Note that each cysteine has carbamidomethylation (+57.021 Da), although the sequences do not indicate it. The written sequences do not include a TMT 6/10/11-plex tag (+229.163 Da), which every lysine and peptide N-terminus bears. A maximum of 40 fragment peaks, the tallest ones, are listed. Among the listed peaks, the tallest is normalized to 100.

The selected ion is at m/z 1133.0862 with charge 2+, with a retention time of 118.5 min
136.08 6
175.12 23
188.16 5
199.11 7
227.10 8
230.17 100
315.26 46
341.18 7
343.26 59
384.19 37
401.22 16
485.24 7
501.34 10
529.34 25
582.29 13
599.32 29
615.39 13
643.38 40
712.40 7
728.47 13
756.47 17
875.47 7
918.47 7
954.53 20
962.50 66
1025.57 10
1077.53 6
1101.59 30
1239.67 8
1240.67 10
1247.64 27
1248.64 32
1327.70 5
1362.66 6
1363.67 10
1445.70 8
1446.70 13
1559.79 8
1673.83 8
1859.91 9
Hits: {"IWNLM(ox)DAVDSYIPTPER": 0.99}
Molecular formula: C99[13C]4H158N23[15N]O31S
Monoisotopic mass: 2264.1350 Da
Precursor error: +10.1 ppm
Explained intensity: 90%
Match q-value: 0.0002
Neutral mass: 2264.158 Da
Residues the ladder does not order: A7-V8, P13-T14, P15-E16
Ions assigned:
mz,ion
136.08,immonium Y
175.12,y_1+
199.11,int(PT)
227.10,int(PE)
230.17,cleaved tag
315.26,a_1+
343.26,b_1+
384.19,y_3-NH3+
401.22,y_3+
485.24,y_4-NH3+
501.34,a_2+
529.34,b_2+
582.29,y_5-NH3+
599.32,y_5+
615.39,a_3+
643.38,b_3+
712.40,y_6+
728.47,a_4+
756.47,b_4+
875.47,y_7+
954.53,b_6-CH4SO+
962.50,y_8+
1025.57,b_7-CH4SO+
1077.53,y_9+
1239.67,b_9-CH4SO+
1240.67,b_9-CH4SO+ isotope
1247.64,y_11+
1248.64,y_11+ isotope
1362.66,y_12+
1363.67,y_12+ isotope
1445.70,y_13-CH4SO+
1446.70,y_13-CH4SO+ isotope

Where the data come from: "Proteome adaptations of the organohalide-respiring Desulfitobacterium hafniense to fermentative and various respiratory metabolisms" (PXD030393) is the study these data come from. In terms of species, the sample is from Desulfitobacterium hafniense DCB-2. Sample conditions: strain: DCB-2; material: cells; extract: OFF-Gel peptide fraction; fraction: 01. Digested with trypsin. MS instrument: Orbitrap Fusion Lumos | fragmentation: HCD.